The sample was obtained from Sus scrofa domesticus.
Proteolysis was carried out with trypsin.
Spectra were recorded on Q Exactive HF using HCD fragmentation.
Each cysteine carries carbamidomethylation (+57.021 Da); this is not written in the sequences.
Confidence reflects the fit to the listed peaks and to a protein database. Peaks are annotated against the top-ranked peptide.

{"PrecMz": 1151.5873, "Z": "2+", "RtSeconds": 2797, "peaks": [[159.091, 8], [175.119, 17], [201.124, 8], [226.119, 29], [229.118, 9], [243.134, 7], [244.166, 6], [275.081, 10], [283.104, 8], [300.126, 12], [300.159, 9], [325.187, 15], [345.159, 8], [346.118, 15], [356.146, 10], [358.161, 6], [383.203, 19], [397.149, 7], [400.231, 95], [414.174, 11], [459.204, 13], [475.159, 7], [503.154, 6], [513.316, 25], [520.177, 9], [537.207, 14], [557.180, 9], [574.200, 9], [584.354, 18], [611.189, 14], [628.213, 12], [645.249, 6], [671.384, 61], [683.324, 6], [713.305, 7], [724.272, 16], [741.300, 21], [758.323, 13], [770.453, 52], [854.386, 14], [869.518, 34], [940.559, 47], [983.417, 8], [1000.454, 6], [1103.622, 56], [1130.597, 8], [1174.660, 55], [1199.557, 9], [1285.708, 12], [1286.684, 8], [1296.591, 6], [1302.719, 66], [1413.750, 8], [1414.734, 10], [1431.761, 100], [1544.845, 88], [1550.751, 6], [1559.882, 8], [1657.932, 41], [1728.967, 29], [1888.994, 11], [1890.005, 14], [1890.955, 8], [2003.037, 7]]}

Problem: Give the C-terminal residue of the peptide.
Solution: Arginine, symbol R.

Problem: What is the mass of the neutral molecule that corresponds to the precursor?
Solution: The calculation (m/z − 1.00728) × 2 returns 2301.160 Da.

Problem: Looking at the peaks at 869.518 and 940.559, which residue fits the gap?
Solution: A difference of 71.041 is observed; it matches alanine (A), residue mass 71.037.

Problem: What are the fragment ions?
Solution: [(175.119, "y1"), (226.119, "int(PQ)"), (243.134, "int(LE)"), (275.081, "int(NC)"), (283.104, "b3-17"), (345.159, "int(CAL)"), (346.118, "int(NCA)"), (383.203, "y3-17"), (397.149, "b4-17"), (400.231, "y3"), (414.174, "b4"), (459.204, "int(NCAL)"), (513.316, "y4"), (557.180, "b5-17"), (574.200, "b5"), (584.354, "y5"), (628.213, "b6-17"), (671.384, "y6"), (741.300, "b7-17"), (758.323, "b7"), (770.453, "y7"), (854.386, "b8-17"), (869.518, "y8"), (940.559, "y9"), (1000.454, "b9"), (1103.622, "y10"), (1174.660, "y11"), (1199.557, "b11"), (1302.719, "y12"), (1413.750, "y13-18"), (1414.734, "y13-17"), (1431.761, "y13"), (1544.845, "y14"), (1657.932, "y15"), (1728.967, "y16"), (1888.994, "y17"), (1890.005, "y17 isotope"), (2003.037, "y18")]

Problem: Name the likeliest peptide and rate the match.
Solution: NGQNCALLEQAYAVVSALPQR, almost certain, 99%

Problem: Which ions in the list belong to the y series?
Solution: y1, y3, y4, y5, y6, y7, y8, y9, y10, y11, y12, y13, y14, y15, y16, y17 and y18.

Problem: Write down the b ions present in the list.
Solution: b4, b5, b7, b9 and b11.